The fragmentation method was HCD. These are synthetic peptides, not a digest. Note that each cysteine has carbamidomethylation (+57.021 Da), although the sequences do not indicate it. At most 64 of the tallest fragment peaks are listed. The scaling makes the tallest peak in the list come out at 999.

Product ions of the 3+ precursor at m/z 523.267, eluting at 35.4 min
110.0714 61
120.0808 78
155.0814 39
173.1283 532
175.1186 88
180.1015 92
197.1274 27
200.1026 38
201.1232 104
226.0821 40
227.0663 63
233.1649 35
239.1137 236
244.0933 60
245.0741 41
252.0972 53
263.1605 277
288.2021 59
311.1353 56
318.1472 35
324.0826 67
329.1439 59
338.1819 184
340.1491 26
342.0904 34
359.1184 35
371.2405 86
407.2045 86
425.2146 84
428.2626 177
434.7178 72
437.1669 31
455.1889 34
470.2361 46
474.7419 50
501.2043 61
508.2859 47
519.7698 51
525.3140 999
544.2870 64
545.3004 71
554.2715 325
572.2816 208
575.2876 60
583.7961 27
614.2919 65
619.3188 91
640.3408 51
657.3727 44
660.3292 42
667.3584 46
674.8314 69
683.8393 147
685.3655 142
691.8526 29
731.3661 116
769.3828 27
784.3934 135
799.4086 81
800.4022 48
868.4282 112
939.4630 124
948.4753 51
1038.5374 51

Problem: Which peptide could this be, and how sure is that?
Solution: THVSFLNEDPGPVR (0.99)

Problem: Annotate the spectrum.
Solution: [(525.3140, "y5"), (554.2715, "b5-H2O"), (263.1605, "y5(2+)"), (239.1137, "b2"), (572.2816, "b5"), (338.1819, "b3"), (428.2626, "y4"), (685.3655, "b6"), (784.3934, "parent(2+)"), (175.1186, "y1"), (371.2405, "y3"), (407.2045, "b4-H2O"), (425.2146, "b4"), (799.4086, "b7"), (120.0808, "immonium F"), (544.2870, "a5"), (227.0663, "ED-H2O internal"), (110.0714, "immonium H"), (244.0933, "NE internal"), (640.3408, "y6"), (508.2859, "y5-NH3"), (667.3584, "b6-H2O"), (657.3727, "a6"), (245.0741, "ED internal"), (226.0821, "NE-H2O internal"), (155.0814, "PG internal"), (359.1184, "NED internal"), (769.3828, "y7"), (197.1274, "PV internal")]

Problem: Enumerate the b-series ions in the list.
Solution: b2, b3, b4, b5, b6 and b7.

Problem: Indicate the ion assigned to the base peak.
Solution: m/z 525.3140, ion y5, the last 5 residues (PGPVR), charge 1+.

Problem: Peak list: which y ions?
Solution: y1, y3, y4, y5, y6 and y7.

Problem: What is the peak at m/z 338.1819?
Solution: m/z 338.1819 is b3: the first 3 residues (THV), charge 1+.